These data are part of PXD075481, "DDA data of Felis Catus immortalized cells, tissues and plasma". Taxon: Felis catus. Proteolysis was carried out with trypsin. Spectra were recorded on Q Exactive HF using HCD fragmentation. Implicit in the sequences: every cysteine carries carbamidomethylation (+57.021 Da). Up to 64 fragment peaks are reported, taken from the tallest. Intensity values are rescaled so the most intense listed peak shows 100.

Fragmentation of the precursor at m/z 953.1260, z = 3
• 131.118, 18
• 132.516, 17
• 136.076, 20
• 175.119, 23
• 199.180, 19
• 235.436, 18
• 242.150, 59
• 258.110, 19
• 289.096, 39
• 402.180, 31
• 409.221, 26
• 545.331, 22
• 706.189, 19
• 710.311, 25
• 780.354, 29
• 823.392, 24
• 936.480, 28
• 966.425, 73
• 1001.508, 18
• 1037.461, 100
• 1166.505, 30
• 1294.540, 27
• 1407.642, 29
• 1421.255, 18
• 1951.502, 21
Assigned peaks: 175.119 = y1 | 409.221 = y3 | 780.354 = y6 | 966.425 = y8 | 1037.461 = y9 | 1166.505 = y10 | 1407.642 = y12 | 710.311 = b6 | 823.392 = b7 | 936.480 = b8 | 242.150 = int(QL) | 258.110 = int(QE) | 289.096 = int(CQ) | 402.180 = int(LCQ)
Proposed sequence: GKDFFDILCQLILQEAGENEQFSR (confidence 0.90)
Chemical formula: C126H193N33O41S; Precursor error: -6.7 ppm; Share of listed intensity explained: 71%; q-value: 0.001; Protein: Fructose-2,6-bisphosphatase TIGAR (TIGAR, A0ABI7XES6); Position in protein: 290-313; Protein's organism: Felis catus; Observed mass: 2856.356 Da; Residues the ladder does not order: G1-D6, C9-I12, L13-Q14, G17-E18, N19-Q21, F22-S23